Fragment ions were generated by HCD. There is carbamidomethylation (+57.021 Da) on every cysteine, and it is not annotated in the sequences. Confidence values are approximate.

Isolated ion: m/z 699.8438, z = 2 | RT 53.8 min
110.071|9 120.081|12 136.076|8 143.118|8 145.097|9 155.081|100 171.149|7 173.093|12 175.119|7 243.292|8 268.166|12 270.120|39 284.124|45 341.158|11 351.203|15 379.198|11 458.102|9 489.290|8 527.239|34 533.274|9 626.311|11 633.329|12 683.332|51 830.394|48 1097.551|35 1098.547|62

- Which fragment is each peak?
  110.071  immonium H
120.081  immonium F
145.097  a2
155.081  b2-H2O
173.093  b2
268.166  int(PGL)
270.120  y2
284.124  b3-H2O
341.158  y3
527.239  y4
626.311  y5
683.332  y6
830.394  y7
1097.551  y10

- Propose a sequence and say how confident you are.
  - ATEPGLFGVWAHN [99%]